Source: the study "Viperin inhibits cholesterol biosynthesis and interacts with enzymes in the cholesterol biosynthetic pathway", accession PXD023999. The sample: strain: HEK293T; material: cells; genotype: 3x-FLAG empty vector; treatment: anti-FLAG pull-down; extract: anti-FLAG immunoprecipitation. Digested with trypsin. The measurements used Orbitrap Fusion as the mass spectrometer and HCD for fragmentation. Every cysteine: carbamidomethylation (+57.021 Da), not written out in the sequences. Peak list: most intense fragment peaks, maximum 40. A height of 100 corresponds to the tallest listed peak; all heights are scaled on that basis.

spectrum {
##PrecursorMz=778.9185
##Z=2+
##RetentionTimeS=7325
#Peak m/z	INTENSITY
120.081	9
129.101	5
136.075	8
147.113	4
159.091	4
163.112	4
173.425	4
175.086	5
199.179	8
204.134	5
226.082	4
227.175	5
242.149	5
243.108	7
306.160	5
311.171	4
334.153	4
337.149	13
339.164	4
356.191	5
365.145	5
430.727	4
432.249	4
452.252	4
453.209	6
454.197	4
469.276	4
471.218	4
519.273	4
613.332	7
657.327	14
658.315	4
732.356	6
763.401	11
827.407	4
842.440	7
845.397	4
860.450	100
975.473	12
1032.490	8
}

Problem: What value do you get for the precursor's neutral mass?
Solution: M = (m/z − 1.00728) × 2 = 1555.822 Da.

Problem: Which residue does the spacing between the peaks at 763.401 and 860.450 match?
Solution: Observed 97.049, residue mass 97.053, matched to proline (P).

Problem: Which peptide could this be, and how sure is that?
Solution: {"ILQNLDPPFSIDGK": "99%"}

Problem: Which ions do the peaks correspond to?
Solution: 120.081 (imm(F)); 129.101 (y1-H2O); 147.113 (y1); 199.179 (a2); 204.134 (y2); 227.175 (b2); 242.149 (int LQ); 243.108 (int QN); 356.191 (int LQN); 430.727 (y8^2); 432.249 (y4); 452.252 (b4-NH3); 469.276 (b4); 471.218 (int QNLD); 519.273 (y5); 657.327 (y12-NH3^2); 763.401 (y7); 842.440 (y8-H2O); 860.450 (y8); 975.473 (y9)

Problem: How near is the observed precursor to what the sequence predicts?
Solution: Error -1.4 ppm vs. calculated m/z 778.9196.

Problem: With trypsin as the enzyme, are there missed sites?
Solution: Missed sites: 0.

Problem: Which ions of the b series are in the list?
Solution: b2 and b4.